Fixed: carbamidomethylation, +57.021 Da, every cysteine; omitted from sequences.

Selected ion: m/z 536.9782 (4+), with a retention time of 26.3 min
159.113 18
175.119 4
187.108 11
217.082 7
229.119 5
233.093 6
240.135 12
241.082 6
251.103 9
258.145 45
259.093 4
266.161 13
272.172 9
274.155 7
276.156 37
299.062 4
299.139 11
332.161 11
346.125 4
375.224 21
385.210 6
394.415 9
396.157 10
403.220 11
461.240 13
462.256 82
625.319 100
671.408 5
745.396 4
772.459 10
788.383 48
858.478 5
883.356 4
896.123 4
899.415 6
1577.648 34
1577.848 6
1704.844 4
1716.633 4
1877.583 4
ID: KHHM(+15.99)M(+15.99)GETDEEYYSVEK [99%]
Modifications: oxidation on M4 and oxidation on M5 | Formula: C90H133N23O34S2 | Mass error: +0.5 ppm | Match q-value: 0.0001 | Order taken from the database: K1-H2, M4-E7, T8-E11, E16-K17
Matched peaks:
159.11	int(SV-CO)
187.11	int(SV)
217.08	int(TD)
229.12	int(VE)
233.09	int(YS-H2O)
241.08	int(EE-H2O)
251.10	int(YS)
258.15	y2-H2O+
259.09	int(EE)
266.16	b2+
276.16	y2+
346.13	int(ETD)
375.22	y3+
385.21	b3-H2O+
403.22	b3+
462.26	y4+
625.32	y5+
788.38	y6+
883.36	b7+
899.42	y7-H2O+

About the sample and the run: Species sampled: Schistosoma mansoni. Recorded for this sample: material: esophageal fragment; time: adult, 45 days after mouse infection. Digest: trypsin.